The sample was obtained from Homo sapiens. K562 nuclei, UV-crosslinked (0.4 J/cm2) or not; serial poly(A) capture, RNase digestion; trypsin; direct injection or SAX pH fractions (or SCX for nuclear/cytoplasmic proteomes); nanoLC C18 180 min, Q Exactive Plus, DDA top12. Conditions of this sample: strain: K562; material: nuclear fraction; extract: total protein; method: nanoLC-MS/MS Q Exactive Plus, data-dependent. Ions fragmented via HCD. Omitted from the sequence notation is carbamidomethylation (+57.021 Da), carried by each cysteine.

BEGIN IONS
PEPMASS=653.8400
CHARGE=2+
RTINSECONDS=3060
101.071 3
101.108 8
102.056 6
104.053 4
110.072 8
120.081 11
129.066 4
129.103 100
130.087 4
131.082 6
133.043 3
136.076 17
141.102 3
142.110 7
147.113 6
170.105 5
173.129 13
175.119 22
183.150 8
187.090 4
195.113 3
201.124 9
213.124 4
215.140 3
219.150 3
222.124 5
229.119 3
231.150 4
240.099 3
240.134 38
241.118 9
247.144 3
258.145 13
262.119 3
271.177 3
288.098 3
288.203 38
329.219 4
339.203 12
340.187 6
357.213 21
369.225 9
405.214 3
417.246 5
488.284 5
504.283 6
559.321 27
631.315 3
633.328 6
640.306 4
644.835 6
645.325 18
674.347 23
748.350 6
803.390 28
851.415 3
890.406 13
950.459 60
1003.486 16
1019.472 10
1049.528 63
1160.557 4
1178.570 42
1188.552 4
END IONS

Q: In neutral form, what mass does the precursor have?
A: First m/z − 1.00728, then × 2: 1305.665 Da.

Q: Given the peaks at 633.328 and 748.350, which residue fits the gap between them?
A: The gap amounts to 115.022; the matching residue is aspartate (D) at residue mass 115.027.

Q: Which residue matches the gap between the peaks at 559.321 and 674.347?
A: The gap amounts to 115.026; the matching residue is aspartate (D) at residue mass 115.027.

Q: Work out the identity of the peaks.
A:
mz,ion
1049.528,y9
950.459,y8
1178.570,y10
240.134,b2-H2O
288.203,y2
803.390,y7
559.321,y5
674.347,y6
175.119,y1
357.213,b3
645.325,precursor-NH3^2
258.145,b2
339.203,b3-H2O
120.081,imm F
1019.472,b9
241.118,b2-NH3
201.124,int. EV-CO
101.108,a1
633.328,b5
748.350,b6
102.056,imm E
340.187,b3-NH3
504.283,b4
644.835,precursor-H2O^2
488.284,y4
417.246,y3
1160.557,y10-H2O
329.219,a3
229.119,int. EV
219.150,int. VF-CO
271.177,y2-NH3
247.144,int. VF

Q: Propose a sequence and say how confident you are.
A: KEVFEDAAEIR (prob. 0.90)